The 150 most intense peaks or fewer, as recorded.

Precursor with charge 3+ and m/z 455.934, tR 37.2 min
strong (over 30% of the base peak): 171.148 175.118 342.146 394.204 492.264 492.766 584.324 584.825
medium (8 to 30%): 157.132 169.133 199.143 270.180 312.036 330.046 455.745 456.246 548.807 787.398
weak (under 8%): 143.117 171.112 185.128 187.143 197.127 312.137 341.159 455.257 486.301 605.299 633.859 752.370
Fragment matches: 143.12 = int(VA-CO), 157.13 = int(AL-CO), 169.13 = int(PV-CO), 171.11 = int(VA), 171.15 = a2, 175.12 = y1, 185.13 = int(AL), 197.13 = int(PV), 199.14 = b2, 270.18 = b3, 394.20 = y6^2, 492.26 = y8^2, 492.77 = y8^2+i, 548.81 = y9^2, 584.32 = y10^2, 584.83 = y10^2+i, 633.86 = y11^2, 787.40 = y6
Proposed peptides:
- VVALPVPTERER | 0.99
Mods: none
Chemical formula: C60H104N18O18
Backbone bonds with an ion: 6 of 11
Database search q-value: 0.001
Neutral mass: 1364.780 Da

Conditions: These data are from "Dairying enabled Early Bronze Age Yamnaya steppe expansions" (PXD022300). Ancient dental calculus from individuals of the western Eurasian steppe, from the Eneolithic to the Late Bronze Age, was analysed by shotgun palaeoproteomics. The aim was to detect dietary milk proteins and their animal source, and to test whether dairying began at the start of the Early Bronze Age. Each run is one individual's calculus extract. Recorded for this sample: organism: Homo sapiens; material: dental calculus (ancient). The protease used was trypsin. Tandem mass spectra were obtained on Q Exactive HF.